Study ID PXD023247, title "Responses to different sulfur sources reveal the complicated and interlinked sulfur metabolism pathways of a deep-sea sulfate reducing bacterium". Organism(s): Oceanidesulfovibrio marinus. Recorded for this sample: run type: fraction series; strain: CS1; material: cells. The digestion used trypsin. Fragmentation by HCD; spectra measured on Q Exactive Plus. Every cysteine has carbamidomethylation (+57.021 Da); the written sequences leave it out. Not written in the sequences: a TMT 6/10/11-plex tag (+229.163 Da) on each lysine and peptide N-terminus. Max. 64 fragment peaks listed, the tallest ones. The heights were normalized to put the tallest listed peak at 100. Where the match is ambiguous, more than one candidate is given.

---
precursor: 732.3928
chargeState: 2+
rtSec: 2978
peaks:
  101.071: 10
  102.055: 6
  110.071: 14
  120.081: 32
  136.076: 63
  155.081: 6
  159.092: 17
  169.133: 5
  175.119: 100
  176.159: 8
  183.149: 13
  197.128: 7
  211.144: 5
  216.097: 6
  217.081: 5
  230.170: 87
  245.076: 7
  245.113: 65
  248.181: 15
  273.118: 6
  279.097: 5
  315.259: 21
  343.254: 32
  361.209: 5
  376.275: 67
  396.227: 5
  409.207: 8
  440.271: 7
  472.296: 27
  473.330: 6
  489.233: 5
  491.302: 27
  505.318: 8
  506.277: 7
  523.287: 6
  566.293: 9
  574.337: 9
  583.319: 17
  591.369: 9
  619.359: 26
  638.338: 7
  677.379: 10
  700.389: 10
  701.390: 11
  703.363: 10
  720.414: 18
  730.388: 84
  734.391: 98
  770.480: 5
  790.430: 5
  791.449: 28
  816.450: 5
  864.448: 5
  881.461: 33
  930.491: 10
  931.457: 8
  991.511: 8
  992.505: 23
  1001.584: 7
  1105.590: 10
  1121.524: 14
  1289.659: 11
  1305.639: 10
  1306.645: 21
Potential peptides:
  IEFDFPPVDR (99%)
Modifications: only the fixed ones | Matched intensity: 51% | Bonds covered: 6 of 9 | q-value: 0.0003 | Source protein: Aldo/keto reductase (DQK91_21760, A0A6P1ZE48) | Location: 239-248 | Taxon: Oceanidesulfovibrio marinus | Stretches of unproven order: P6-D9
Annotation: 175.119 y1; 583.319 y5; 730.388 y6; 1121.524 y9; 343.254 b1; 472.296 b2; 619.359 b3; 734.391 b4; 881.461 b5; 1289.659 b9; 273.118 y2-NH3; 566.293 y5-NH3; 315.259 a1; 591.369 a3; 169.133 int. PV-CO; 197.128 int. PV; 409.207 int. PPVD; 102.055 Imm-E; 120.081 Imm-F; 230.170 whole tag
Probable second peptide in the scan: MLDNLNLTDEQWDK [z=3] - 376.275 y1; 491.302 y2; 677.379 y3; 703.363 b4; 816.450 b5; 930.491 b6